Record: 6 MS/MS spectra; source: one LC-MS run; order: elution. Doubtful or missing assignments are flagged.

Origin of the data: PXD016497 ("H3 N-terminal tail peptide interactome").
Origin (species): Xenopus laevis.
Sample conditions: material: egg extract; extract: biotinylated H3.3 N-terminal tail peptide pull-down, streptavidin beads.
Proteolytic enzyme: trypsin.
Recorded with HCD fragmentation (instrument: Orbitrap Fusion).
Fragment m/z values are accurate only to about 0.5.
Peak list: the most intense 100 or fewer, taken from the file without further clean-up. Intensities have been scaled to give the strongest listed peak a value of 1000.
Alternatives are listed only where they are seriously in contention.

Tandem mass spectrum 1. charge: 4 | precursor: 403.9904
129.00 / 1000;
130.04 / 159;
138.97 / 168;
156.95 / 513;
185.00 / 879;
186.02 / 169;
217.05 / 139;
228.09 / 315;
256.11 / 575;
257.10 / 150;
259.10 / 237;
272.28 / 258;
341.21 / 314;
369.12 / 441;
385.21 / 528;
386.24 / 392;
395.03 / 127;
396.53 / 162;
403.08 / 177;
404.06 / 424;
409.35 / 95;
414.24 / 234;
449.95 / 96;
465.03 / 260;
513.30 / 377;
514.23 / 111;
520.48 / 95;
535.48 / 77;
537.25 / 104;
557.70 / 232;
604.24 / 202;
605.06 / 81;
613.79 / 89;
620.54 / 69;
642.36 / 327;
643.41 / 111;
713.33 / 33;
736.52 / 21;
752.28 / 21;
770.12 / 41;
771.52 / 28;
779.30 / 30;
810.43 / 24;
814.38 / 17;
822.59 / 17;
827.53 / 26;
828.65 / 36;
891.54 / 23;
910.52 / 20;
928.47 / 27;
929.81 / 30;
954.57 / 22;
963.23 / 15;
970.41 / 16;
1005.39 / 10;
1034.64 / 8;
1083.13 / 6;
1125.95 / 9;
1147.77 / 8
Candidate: KQIESELLQQLRK (likely)
Peak labels: y1-H2O or b2++ 129.00, y7++ 449.95, b9++ 535.48, y9++ 557.70, b7-H2O 810.43, b7 828.65

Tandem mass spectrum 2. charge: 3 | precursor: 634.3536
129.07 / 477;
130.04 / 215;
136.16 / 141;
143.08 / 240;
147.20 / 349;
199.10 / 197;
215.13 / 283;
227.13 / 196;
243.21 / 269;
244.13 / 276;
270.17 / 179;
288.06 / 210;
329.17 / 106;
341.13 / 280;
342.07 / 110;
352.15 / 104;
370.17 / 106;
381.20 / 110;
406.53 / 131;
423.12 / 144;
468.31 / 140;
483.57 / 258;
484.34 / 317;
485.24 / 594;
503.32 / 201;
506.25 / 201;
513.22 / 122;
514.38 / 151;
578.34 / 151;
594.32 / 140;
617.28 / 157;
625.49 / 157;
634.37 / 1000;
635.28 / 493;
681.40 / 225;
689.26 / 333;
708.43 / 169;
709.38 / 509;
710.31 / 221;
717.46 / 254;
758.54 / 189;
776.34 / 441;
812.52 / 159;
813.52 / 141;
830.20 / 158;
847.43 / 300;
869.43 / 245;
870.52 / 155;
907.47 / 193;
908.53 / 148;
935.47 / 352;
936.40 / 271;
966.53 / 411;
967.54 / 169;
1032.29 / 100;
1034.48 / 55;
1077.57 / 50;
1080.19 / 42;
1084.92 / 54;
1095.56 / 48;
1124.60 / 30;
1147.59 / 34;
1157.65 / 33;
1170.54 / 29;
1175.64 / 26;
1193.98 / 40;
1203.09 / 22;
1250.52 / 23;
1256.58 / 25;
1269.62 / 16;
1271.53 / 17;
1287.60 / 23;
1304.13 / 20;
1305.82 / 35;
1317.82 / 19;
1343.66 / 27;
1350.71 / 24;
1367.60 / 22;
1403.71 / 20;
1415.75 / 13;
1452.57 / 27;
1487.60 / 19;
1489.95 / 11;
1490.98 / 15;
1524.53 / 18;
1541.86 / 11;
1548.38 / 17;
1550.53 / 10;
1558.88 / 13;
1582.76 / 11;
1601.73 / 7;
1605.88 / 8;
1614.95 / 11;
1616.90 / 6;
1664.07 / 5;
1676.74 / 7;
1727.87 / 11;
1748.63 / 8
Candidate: LENRPVPEPGPNEVLLK (probable)
Formula: C85H141N23O26 | Calculated mass: 1900.0418 Da | Precursor error: -1.5 ppm | Cleavages seen: 8 of 16 | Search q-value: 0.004
Peak labels: y1-H2O 129.07, y1 147.20, a2 215.13, b2 243.21, a3 329.17, b8++ 468.31, y9++ 483.57, b4 513.22, b6 709.38, b6 M+1 710.31, y7 812.52, y15++ 830.20, y8 869.43, y8 M+1 870.52, b8 935.47, y9 966.53, y9 M+1 967.54, y10-H2O 1077.57, y10 1095.56, y11-NH3 1175.64

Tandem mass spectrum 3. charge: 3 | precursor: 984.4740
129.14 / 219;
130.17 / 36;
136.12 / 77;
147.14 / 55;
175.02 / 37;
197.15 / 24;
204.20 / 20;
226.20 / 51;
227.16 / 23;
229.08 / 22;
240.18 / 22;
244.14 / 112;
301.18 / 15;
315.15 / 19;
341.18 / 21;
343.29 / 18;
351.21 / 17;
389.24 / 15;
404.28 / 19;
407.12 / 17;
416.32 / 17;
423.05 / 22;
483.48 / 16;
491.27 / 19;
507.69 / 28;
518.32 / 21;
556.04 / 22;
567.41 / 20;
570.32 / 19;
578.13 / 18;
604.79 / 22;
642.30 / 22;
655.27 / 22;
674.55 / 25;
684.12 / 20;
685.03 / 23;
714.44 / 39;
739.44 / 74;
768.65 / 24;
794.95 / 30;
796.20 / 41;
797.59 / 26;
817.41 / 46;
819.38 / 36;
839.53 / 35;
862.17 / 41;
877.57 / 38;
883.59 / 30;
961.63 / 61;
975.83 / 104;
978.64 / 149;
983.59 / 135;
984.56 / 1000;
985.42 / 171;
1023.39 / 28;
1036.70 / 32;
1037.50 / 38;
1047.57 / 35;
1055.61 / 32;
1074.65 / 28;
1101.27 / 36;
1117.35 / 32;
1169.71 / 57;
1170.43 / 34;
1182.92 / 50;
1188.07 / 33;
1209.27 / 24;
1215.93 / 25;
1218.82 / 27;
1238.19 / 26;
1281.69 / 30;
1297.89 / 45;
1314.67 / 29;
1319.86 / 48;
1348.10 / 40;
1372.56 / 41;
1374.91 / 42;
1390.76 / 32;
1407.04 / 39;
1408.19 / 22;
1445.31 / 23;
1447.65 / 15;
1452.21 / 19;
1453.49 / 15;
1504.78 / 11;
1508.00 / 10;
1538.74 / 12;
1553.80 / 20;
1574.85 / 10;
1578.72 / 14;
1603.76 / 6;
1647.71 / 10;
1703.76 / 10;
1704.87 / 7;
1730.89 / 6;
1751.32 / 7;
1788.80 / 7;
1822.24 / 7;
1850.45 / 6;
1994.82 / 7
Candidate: unidentified

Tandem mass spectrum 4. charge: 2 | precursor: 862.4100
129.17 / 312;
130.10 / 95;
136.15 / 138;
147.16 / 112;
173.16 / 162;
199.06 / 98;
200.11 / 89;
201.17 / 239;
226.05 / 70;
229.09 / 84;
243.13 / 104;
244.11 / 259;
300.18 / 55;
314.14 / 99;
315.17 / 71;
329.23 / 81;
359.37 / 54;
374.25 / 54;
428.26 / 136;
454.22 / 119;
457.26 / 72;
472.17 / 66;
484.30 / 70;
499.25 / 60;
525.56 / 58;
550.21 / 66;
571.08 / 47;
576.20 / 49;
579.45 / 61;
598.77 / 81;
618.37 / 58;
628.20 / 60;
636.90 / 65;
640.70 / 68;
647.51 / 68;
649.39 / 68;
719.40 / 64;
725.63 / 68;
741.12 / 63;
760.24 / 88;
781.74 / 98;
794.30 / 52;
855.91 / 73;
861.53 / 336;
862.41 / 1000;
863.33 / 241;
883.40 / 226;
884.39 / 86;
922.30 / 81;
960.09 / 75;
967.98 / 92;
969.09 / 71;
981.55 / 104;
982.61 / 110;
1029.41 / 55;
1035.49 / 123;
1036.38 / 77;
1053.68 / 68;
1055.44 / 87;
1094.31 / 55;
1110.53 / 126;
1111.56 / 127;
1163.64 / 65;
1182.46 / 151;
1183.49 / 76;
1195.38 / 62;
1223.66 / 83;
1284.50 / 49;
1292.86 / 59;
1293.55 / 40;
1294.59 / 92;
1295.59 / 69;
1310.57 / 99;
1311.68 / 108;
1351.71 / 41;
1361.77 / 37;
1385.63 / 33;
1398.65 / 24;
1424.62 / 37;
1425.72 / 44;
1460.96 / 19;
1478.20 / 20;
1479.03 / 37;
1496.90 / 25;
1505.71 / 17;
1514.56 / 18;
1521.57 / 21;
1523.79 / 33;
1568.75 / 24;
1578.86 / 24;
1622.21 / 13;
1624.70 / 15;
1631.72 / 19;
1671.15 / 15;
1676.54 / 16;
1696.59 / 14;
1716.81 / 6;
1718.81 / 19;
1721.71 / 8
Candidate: SIVNQFLEENSSNDK (confident)
Formula: C72H114N20O29 | Calculated mass: 1722.8061 Da | Precursor error: -0.4 ppm | Cleavages seen: 8 of 14 | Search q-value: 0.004
Peak labels: y1-H2O 129.17, y1 147.16, a2 173.16, b2 201.17, y2-H2O 244.11, b3 300.18, y5 550.21, y8 922.30, y9 1035.49, y9 M+1 1036.38, y10 1182.46, y10 M+1 1183.49, y11-NH3 1293.55, y11 1310.57, y12 1424.62, y13-H2O 1505.71, y13 1523.79

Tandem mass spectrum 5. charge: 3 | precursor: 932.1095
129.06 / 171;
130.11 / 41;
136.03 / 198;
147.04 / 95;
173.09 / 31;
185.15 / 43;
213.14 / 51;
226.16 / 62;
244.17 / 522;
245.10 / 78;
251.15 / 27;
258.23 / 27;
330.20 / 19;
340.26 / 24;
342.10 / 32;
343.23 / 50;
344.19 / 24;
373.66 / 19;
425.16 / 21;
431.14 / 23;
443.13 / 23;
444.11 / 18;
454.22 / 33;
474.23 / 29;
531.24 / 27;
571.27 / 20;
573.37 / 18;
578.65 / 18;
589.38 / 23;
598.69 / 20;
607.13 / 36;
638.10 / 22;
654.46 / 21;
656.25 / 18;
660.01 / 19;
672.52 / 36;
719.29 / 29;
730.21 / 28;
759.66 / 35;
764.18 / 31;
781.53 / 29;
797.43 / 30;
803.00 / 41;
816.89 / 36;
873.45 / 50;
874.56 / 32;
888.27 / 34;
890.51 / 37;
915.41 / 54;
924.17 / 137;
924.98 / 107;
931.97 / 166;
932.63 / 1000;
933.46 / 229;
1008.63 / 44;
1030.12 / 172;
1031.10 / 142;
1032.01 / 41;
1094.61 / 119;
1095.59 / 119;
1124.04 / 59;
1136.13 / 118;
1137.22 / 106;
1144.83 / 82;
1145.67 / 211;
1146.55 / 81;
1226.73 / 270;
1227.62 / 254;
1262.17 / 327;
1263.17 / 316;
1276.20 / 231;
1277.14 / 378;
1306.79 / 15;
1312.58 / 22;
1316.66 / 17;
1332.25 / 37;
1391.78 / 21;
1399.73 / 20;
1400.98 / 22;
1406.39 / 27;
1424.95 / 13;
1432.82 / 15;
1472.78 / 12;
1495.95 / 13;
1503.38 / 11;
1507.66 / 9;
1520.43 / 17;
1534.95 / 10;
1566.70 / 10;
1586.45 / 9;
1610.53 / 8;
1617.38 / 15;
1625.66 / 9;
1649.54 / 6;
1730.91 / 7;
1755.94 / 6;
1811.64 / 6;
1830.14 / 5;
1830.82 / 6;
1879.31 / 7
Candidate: no peptide assigned

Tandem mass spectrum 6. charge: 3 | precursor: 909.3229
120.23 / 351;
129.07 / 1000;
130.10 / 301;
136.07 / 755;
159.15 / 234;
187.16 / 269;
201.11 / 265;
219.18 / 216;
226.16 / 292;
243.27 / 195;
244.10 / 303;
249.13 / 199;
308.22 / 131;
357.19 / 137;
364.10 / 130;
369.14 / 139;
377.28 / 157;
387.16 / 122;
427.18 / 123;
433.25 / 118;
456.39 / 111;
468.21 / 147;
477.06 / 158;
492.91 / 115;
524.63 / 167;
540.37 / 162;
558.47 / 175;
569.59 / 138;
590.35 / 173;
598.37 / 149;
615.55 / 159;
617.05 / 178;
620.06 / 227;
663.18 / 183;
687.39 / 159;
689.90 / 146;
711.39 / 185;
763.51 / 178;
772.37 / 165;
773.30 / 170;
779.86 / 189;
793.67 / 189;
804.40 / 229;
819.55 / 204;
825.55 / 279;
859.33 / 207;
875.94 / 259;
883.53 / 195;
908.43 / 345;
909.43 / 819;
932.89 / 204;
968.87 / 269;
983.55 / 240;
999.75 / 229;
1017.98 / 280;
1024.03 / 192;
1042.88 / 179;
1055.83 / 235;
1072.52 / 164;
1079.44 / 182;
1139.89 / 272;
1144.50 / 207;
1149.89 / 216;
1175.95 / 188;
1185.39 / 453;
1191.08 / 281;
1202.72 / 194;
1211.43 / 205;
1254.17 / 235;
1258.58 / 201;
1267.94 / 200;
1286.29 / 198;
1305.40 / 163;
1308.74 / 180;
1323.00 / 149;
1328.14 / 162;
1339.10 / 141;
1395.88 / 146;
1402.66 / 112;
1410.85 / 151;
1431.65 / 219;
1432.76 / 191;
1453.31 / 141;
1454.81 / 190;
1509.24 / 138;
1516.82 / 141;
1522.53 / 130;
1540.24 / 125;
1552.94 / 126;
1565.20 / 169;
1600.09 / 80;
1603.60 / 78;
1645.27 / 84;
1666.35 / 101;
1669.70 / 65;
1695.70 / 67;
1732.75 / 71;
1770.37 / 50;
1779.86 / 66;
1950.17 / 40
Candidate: no peptide assigned